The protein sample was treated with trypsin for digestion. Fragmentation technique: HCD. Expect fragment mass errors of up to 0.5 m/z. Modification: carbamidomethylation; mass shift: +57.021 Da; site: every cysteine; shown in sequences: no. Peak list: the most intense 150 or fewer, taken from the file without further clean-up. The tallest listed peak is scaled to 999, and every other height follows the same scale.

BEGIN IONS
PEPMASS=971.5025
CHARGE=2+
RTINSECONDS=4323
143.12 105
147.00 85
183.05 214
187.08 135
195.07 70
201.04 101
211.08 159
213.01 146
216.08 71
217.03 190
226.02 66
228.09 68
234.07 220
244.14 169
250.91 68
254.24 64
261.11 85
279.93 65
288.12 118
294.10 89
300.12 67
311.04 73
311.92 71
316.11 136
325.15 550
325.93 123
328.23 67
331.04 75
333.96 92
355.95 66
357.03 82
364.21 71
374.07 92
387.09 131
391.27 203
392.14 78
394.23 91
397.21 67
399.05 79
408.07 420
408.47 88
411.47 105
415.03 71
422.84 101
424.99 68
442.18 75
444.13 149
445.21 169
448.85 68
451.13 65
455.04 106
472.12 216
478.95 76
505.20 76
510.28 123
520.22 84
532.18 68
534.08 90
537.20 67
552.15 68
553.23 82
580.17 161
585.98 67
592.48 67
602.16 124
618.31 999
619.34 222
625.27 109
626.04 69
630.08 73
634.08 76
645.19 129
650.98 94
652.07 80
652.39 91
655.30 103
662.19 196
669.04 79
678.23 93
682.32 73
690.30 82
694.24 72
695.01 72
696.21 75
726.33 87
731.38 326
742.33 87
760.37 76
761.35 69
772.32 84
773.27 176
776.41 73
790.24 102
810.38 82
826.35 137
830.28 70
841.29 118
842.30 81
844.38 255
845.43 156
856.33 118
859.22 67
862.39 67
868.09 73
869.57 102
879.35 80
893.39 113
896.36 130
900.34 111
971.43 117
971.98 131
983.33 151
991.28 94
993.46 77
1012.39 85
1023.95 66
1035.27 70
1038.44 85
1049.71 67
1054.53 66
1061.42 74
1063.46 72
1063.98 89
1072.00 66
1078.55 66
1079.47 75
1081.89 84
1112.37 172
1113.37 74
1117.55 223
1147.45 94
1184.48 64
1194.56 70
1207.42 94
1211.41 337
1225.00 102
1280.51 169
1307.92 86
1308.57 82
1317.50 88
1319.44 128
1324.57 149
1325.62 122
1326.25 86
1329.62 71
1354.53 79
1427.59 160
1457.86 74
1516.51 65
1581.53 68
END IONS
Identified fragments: 147.00 [y1+ +K], 294.10 [y2+ +F], 408.07 [y3+ +N], 618.31 [y5+ +PI], 731.38 [y6+ +L], 830.28 [y7+ +V], 1117.55 [y10+ +ASE], 1280.51 [y11+ +Y], 1427.59 [y12+ +F], 244.14 [b2+ +KD], 444.13 [b4+ +AE], 662.19 [b6+ +AF], 896.36 [b8+ +YA], 983.33 [b9+ +S], 1112.37 [b10+ +E], 1211.41 [b11+ +V], 1324.57 [b12+ +L], 226.02 [b2-H2O+], 645.19 [b6-NH3+], 879.35 [b8-NH3+], 216.08 [a2+], 619.34 [y5+ isotope], 1113.37 [b10+ isotope], 1325.62 [b12+ isotope]
Ranking:
  KDAEAFYASEVLPINFK, 99%
Modifications: none
Molecular formula: C91H136N20O27
Error: +1.1 ppm
Intensity explained: 28%
Cleavages seen: 13 of 16
Measured neutral mass: 1940.990 Da